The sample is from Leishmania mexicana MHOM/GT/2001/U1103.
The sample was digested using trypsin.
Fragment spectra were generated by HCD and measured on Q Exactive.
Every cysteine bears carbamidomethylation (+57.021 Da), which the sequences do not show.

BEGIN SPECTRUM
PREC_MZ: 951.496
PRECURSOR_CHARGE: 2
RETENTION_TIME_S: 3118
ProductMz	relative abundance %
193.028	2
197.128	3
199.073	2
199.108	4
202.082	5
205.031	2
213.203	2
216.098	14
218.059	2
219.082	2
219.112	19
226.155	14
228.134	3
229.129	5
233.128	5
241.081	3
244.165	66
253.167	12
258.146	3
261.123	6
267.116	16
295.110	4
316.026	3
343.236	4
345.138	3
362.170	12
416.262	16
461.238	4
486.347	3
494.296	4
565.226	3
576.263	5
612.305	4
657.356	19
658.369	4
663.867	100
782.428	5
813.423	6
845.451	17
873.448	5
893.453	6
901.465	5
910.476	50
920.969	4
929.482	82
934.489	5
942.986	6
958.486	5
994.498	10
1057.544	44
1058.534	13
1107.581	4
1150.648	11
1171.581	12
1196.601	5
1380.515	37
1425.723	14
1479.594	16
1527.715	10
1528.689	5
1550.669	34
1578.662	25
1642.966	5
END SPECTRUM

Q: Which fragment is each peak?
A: 416.262 (y4); 813.423 (y8); 910.476 (y9 +P); 1057.544 (y10 +F); 663.867 (y12^2+ +LR); 199.108 (b2 +TP); 362.170 (b3 +Y); 461.238 (b4 +V); 576.263 (b5 +D); 845.451 (b7 +LR); 229.129 (y2-NH3); 893.453 (y9-NH3); 942.986 (parent-NH3^2+)

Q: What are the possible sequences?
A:
1. TPYVDLRFPPNGEAVAR (0.99)

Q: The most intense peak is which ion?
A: At m/z 663.867: y12^2+, corresponding to the last 12 residues (LRFPPNGEAVAR), charge 2+.

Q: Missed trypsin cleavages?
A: 1, on the C-terminal side of R7.